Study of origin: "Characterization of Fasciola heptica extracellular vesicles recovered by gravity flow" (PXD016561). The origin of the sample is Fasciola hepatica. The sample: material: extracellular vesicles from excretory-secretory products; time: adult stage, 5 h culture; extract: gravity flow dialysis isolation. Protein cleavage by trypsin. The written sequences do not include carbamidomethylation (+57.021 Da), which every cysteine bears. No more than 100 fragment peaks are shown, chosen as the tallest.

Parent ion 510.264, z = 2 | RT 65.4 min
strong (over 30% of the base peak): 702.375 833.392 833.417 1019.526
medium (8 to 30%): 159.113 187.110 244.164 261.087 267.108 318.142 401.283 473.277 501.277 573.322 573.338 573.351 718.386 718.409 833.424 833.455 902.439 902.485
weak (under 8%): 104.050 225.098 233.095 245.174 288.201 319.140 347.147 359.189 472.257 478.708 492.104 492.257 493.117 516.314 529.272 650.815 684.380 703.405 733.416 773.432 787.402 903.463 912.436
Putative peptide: SVMEGDLLR
Estimated confidence: 99%
Calculated monoisotopic mass: 1018.5117 Da
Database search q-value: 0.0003
Protein's organism: Fasciola hepatica
Residues the ladder does not order: S1-V2, L8-R9
Fragment ions:
104.05: Imm-M
159.11: a2
187.11: b2
233.10: int. ME-CO
261.09: int. ME
288.20: y2
318.14: b3
401.28: y3
516.31: y4
573.34: y5
684.38: y6-H2O
702.38: y6
833.42: y7